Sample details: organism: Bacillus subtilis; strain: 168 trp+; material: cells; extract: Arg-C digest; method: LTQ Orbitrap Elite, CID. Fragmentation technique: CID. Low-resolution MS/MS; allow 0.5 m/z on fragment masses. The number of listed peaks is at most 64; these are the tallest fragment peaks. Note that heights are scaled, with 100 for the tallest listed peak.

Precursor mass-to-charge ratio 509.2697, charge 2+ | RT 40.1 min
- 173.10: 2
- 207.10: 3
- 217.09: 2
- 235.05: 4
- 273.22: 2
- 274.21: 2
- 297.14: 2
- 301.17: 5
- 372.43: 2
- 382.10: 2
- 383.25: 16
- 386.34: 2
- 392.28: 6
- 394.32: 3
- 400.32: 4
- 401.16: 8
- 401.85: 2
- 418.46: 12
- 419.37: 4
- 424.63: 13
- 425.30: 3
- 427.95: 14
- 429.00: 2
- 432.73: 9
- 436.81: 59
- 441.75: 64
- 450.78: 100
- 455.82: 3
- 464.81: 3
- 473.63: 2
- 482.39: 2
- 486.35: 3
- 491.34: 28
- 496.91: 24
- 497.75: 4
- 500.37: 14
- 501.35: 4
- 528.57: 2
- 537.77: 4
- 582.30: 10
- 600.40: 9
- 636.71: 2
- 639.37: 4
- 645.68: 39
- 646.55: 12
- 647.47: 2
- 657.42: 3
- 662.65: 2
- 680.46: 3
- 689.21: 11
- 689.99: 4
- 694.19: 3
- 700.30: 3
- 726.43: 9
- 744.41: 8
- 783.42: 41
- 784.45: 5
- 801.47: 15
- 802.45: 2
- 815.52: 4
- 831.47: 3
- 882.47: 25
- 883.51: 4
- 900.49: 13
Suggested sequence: EGGRTVGSGVV (confidence 0.99)
Calculated mass: 1016.5251 Da; Share of listed intensity explained: 43%; Backbone bonds with an ion: 6 of 10; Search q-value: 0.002; Neutral mass: 1016.525 Da; Order taken from the database: E1-G2, G3-V6
Labelled peaks:
  450.78 b10^2
  783.42 b9-H2O
  882.47 b10-H2O
  383.25 b4-NH3
  801.47 b9
  500.37 p-H2O^2
  900.49 b10
  418.46 y5
  582.30 b6-H2O
  600.40 b6
  726.43 b8-H2O
  744.41 b8
  419.37 y5+i
  639.37 b7-H2O
  831.47 y9
  657.42 b7
  274.21 y3
  802.45 b9+i